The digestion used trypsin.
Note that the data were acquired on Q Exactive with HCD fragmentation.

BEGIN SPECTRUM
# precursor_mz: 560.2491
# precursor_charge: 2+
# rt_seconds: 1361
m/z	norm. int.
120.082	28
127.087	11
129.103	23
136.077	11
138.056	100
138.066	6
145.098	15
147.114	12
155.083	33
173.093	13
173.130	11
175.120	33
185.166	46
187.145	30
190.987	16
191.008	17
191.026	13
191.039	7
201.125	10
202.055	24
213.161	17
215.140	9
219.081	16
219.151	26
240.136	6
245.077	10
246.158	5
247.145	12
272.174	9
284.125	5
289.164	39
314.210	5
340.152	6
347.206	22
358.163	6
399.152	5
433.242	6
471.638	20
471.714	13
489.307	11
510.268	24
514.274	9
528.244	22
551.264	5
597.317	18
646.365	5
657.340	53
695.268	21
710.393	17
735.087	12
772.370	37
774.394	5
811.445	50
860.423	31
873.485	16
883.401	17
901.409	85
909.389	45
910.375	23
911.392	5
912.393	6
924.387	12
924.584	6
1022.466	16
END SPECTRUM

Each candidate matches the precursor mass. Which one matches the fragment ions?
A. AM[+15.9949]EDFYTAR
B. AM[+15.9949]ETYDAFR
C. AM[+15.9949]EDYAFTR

Answer: A, AM[+15.9949]EDFYTAR.

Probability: 99%
Peak annotations: y7 (901.409); y5 (657.340); y6 (772.370); y1 (175.120); b2-CH4SO (155.083); imm(F) (120.082); y4 (510.268); prec-CH4SO^2 (528.244); y3 (347.206); y7-H2O (883.401); b2 (219.081); imm(Y) (136.077); y2 (246.158); b3-CH4SO (284.125); b4-CH4SO (399.152)